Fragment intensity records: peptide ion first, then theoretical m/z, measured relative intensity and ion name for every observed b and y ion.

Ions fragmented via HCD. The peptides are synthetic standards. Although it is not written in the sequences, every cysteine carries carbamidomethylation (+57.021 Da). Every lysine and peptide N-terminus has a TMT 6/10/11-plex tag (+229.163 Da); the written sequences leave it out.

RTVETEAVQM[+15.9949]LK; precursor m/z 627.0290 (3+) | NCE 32
```text
{244.16, 1%} = b2++
{318.70, 5%} = y3++
{358.22, 8%} = b4++
{376.28, 55%} = y1
{382.73, 12%} = y4++
{386.27, 1%} = b1
{408.74, 4%} = b5++
{432.26, 5%} = y5++
{473.26, 33%} = b6++
{489.36, 49%} = y2
{508.78, 77%} = b7++
{558.32, 80%} = b8++
{622.35, 100%} = b9++
{636.40, 36%} = y3
{695.86, 26%} = b10++
{715.43, 2%} = b4
{752.41, 6%} = b11++
{764.45, 24%} = y4
{934.56, 2%} = y6
{945.52, 7%} = b6
{1016.56, 15%} = b7
{1115.63, 14%} = b8
{1243.68, 3%} = b9
```

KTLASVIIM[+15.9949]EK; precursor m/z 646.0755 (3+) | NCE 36
```text
{294.22, 3%} = b1++
{326.68, 5%} = y3++
{344.74, 8%} = b2++
{376.28, 21%} = y1
{383.22, 4%} = y4++
{401.28, 20%} = b3++
{436.80, 26%} = b4++
{480.32, 81%} = b5++
{505.32, 27%} = y2
{529.85, 100%} = b6++
{586.39, 85%} = b7++
{642.94, 22%} = b8++
{652.35, 19%} = y3
{688.48, 2%} = b2
{716.45, 3%} = b9++
{765.44, 16%} = y4
{780.98, 2%} = b10++
{801.56, 3%} = b3
{872.60, 6%} = b4
{878.52, 7%} = y5
{959.63, 13%} = b5
{977.59, 1%} = y6
{1058.70, 14%} = b6
{1064.62, 2%} = y7
{1135.66, 2%} = y8
{1171.78, 11%} = b7
{1284.87, 3%} = b8
```

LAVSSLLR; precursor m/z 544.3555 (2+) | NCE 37
```text
{175.12, 100%} = y1
{288.20, 5%} = y2
{343.25, 36%} = b1
{401.29, 3%} = y3
{414.29, 30%} = b2
{488.32, 5%} = y4
{513.36, 26%} = b3
{575.35, 15%} = y5
{600.39, 20%} = b4
{674.42, 19%} = y6
{687.42, 78%} = b5
{745.46, 64%} = y7
{800.51, 62%} = b6
{913.59, 29%} = b7
```

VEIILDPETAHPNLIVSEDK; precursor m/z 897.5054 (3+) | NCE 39
```text
{329.24, 14%} = b1
{376.28, 49%} = y1
{458.28, 31%} = b2
{491.30, 13%} = y2
{571.37, 33%} = b3
{620.35, 10%} = y3
{622.36, 2%} = y9++
{684.45, 37%} = b4
{690.89, 3%} = y10++
{707.38, 32%} = y4
{724.40, 5%} = b11++
{797.53, 23%} = b5
{806.45, 29%} = y5
{829.95, 6%} = b13++
{886.49, 4%} = b14++
{889.98, 9%} = y14++
{912.56, 100%} = b6
{919.53, 14%} = y6
{943.04, 2%} = b15++
{1032.61, 6%} = y7
{1138.66, 5%} = b8
{1146.66, 4%} = y8
{1239.70, 4%} = b9
{1243.71, 32%} = y9
{1310.74, 6%} = b10
```

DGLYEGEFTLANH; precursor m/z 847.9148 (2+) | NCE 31
```text
{156.08, 100%} = y1
{270.12, 58%} = y2
{341.16, 39%} = y3
{345.20, 13%} = b1
{402.22, 2%} = b2
{454.24, 14%} = y4
{515.30, 17%} = b3
{555.29, 9%} = y5
{678.37, 17%} = b4
{702.36, 6%} = y6
{807.41, 26%} = b5
{864.43, 11%} = b6
{888.42, 5%} = y8
{993.47, 41%} = b7
{1017.46, 2%} = y9
{1140.54, 22%} = b8
{1180.53, 2%} = y10
{1241.59, 32%} = b9
{1350.63, 3%} = y12
{1354.67, 21%} = b10
{1425.71, 30%} = b11
{1539.75, 28%} = b12
```

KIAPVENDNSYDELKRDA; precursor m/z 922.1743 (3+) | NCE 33
```text
{386.28, 33%} = b3++
{416.27, 17%} = y5++
{480.79, 83%} = y6++
{587.43, 50%} = b1
{700.51, 33%} = b2
{720.37, 100%} = y10++
{771.55, 33%} = b3
{1325.78, 33%} = b8
```

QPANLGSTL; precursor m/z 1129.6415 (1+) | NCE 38
```text
{233.15, 2%} = y2
{358.23, 100%} = b1
{455.28, 11%} = b2
{526.32, 15%} = b3
{640.36, 34%} = b4
{753.45, 8%} = b5
{772.42, 4%} = y8
{810.47, 5%} = b6
{897.50, 3%} = b7
```

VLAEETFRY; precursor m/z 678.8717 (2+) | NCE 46
```text
{182.08, 5%} = y1
{329.24, 93%} = b1
{338.18, 7%} = y2
{442.32, 70%} = b2
{485.25, 8%} = y3
{513.36, 81%} = b3
{586.30, 20%} = y4
{642.40, 100%} = b4
{715.34, 11%} = y5
{771.45, 56%} = b5
{872.49, 9%} = b6
{915.42, 8%} = y7
{1028.50, 11%} = y8
```

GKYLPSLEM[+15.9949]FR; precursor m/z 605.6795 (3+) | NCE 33
```text
{175.12, 20%} = y1
{287.19, 2%} = b1
{322.19, 5%} = y2
{322.73, 10%} = b2++
{404.26, 36%} = b3++
{448.22, 5%} = y7++
{460.80, 100%} = b4++
{469.22, 5%} = y3
{509.33, 2%} = b5++
{552.84, 24%} = b6++
{598.27, 1%} = y4
{609.39, 24%} = b7++
{644.45, 1%} = b2
{673.91, 39%} = b8++
{711.35, 1%} = y5
{747.43, 7%} = b9++
{807.51, 2%} = b3
{820.96, 2%} = b10++
{895.43, 13%} = y7
{920.60, 4%} = b4
{1008.52, 1%} = y8
```